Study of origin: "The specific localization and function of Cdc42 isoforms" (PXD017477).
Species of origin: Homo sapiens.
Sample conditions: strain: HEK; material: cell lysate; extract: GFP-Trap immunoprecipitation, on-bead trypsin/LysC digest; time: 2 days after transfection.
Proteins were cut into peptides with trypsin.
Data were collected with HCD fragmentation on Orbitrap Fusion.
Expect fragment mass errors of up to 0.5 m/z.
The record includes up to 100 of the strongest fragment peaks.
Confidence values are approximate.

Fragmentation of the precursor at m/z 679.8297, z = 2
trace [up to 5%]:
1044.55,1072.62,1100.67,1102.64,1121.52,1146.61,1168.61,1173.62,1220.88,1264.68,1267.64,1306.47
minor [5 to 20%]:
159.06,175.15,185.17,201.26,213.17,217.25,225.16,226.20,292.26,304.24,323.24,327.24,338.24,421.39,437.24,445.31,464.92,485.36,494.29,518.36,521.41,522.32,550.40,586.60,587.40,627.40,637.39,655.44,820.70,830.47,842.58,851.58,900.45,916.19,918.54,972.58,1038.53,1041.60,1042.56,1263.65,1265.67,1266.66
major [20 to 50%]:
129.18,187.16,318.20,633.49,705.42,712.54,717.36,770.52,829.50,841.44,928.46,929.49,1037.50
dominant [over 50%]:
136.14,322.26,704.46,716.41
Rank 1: ADMISHPLGDFR (confidence 99%)
PTMs: none
Elemental formula: C59H91N17O18S
Precursor mass error: -0.0 ppm
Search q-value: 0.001
From protein: Cdc42 effector protein 1 (CDC42EP1, Q00587)
Order not fixed by the main ion series: A1-D2, P7-L8
Annotation: y1 = 175.15, y2 = 322.26, y3 = 437.24, y4 = 494.29, y6 = 704.46, y7 = 841.44, y7^2 = 421.39, y8 = 928.46, y8^2 = 464.92, y9 = 1041.60, y9^2 = 521.41, b2 = 187.16, b3 = 318.20, b5 = 518.36, b6 = 655.44, b10 = 1037.50, y2-H2O = 304.24, b6-H2O = 637.39, a2 = 159.06, a6 = 627.40, y6 M+1 = 705.42, y7 M+1 = 842.58, y8 M+1 = 929.49, b10 M+1 = 1038.53, y9 M+1 = 1042.56